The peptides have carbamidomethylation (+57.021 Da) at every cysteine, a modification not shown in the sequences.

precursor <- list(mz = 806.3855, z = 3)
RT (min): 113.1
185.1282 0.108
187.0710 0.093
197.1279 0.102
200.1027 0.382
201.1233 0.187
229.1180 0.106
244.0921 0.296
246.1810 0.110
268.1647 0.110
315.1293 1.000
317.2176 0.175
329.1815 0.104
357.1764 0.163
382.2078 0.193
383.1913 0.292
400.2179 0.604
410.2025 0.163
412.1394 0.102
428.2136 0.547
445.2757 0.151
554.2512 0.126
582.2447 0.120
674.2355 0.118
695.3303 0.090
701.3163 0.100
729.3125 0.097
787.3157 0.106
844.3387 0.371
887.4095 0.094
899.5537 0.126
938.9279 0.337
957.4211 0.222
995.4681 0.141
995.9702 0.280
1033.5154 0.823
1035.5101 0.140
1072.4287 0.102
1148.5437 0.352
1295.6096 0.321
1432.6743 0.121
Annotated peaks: y2+ +VK at 246.1810; y3+ +A at 317.2176; y4+ +Q at 445.2757; y9+ at 1033.5154; y10+ +D at 1148.5437; y11+ +F at 1295.6096; y12+ +H at 1432.6743; y16++ at 938.9279; y17++ +I at 995.4681; b3+ +AGA at 200.1027; b4+ +D at 315.1293; b5+ +I at 428.2136; b5-H2O+ at 410.2025; a5+ at 400.2179; AD internal at 187.0710; DI-CO internal at 201.1233; DI internal at 229.1180; GAD internal at 244.0921; GADI internal at 357.1764; NCH internal at 412.1394; y17++ 13C at 995.9702
Top hit: AGADIIGINCHFDPMTCVQAVK
How sure: confident, 99%
PTMs: only the fixed ones
Chemical formula: C103H165N29O32S3
Monoisotopic mass: 2416.1338 Da
Matched intensity: 70%
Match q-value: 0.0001
Organism: Sparus aurata
Observed mass: 2416.135 Da
Order taken from the database: A1-A3, G7-C10, P14-V18, V21-K22

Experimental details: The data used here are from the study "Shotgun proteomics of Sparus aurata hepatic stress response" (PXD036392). Sample: Sparus aurata. Experimental condition: material: liver; trial: net handling; time: 45 days. Protease used: trypsin. The spectra were recorded on Q Exactive.